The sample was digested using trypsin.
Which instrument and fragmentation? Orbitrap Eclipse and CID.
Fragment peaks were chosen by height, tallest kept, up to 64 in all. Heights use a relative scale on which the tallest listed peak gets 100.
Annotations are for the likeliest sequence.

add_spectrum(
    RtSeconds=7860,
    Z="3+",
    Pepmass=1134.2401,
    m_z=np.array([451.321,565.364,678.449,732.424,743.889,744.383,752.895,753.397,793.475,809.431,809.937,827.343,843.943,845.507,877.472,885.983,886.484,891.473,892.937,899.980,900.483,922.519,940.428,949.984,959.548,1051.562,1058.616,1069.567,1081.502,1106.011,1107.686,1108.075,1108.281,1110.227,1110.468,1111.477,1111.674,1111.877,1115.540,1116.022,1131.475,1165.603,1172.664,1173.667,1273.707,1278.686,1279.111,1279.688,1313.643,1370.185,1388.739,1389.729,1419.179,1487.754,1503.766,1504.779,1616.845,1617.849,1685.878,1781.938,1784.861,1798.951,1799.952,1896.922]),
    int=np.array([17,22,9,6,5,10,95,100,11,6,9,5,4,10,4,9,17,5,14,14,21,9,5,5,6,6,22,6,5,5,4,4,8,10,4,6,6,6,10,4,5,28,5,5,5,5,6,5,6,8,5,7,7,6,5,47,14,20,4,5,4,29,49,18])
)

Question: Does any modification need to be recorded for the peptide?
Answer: Yes. To be listed: a TMTpro tag on the N-terminus, phosphorylation on S13 and a TMTpro tag on K24.

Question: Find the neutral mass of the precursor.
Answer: 3399.698 Da = 3 × (m/z − 1.00728).

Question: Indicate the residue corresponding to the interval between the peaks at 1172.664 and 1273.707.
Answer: Here the gap is 101.043, a match for threonine (T) with its residue mass of 101.048.

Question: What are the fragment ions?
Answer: 753.397 is y10++ isotope, 752.895 is y10++, 1799.952 is b14-H3PO4+ isotope, 1504.779 is y10+, 1798.951 is b14-H3PO4+, 1165.603 is y7+, 565.364 is y2+, 1058.616 is b7+, 900.483 is y13-H3PO4++, 1617.849 is b12+ isotope, 1896.922 is b14+, 451.321 is y1+, 892.937 is y12++, 1616.845 is b12+, 793.475 is y4+, 845.507 is b5+, 744.383 is y10-NH3++, 678.449 is y3+, 809.937 is y11++ isotope, 922.519 is y5+, 1389.729 is y9-H2O+, 959.548 is b6+, 809.431 is y11++, 1051.562 is y6+, 732.424 is b4+, 1487.754 is y10-NH3+, 743.889 is y10-H2O++, 1273.707 is b9+, 1173.667 is b8+ isotope, 1388.739 is b10+, 1503.766 is b11+, 1172.664 is b8+, 1279.688 is y8+ isotope, 1278.686 is y8+, 1784.861 is y12+, 1685.878 is b13-H3PO4+, 843.943 is y12-H3PO4++

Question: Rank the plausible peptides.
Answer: [TMTpro]-ANIELNVNTDDIS[Phospho]IPEINEEDINK[TMTpro] (99%)

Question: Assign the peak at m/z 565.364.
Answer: mz=565.364; ion=y2+; description=the last 2 residues (NK), charge 1+

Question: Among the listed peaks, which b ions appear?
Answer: b4, b5, b6, b7, b8, b9, b10, b11, b12 and b14.

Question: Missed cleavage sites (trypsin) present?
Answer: Missed cleavages: none.